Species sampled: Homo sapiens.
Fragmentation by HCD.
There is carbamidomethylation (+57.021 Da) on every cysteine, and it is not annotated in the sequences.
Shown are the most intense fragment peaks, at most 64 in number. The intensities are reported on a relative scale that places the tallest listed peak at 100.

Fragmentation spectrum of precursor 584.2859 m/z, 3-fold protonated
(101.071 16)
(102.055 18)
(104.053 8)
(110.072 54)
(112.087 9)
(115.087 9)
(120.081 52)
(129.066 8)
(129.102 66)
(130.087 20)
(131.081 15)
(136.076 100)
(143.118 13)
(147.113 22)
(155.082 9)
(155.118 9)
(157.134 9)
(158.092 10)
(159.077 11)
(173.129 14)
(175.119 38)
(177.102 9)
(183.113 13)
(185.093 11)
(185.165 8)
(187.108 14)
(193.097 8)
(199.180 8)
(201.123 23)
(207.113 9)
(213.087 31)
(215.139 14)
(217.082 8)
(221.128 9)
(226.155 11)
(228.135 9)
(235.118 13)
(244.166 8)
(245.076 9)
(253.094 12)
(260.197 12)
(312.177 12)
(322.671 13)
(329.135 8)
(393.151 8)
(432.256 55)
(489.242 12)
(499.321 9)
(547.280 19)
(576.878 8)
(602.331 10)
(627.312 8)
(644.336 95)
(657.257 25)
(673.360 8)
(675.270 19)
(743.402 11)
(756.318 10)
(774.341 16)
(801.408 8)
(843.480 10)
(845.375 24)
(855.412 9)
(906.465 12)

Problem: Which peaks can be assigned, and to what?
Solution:
175.119,y1 +R
432.256,y4 +VTG
547.280,y5 +D
644.336,y6 +P
322.671,y6^2+
743.402,y7 +V
906.465,y8 +Y
253.094,b2 +HD
675.270,b6
774.341,b7 +V
845.375,b8 +A
158.092,y1-NH3
627.312,y6-NH3
393.151,b4-H2O
657.257,b6-H2O
329.135,b6-H2O^2+
756.318,b7-H2O
131.081,internal GT-CO
159.077,internal GT
173.129,internal TV-CO
183.113,internal TV-H2O
185.093,internal PD-CO
201.123,internal TV
213.087,internal PD
110.072,imm(H)
112.087,imm(R-NH3)
136.076,imm(Y)

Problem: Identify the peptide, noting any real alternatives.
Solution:
1) HDGTYTVAYVPDVTGR | 0.99

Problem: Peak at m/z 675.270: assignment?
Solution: The identity of the m/z 675.270 peak is b6: the first 6 residues (HDGTYT), charge 1+.

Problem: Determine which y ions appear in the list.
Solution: y1, y4, y5, y6, y7 and y8.

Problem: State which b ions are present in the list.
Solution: b2, b6, b7 and b8.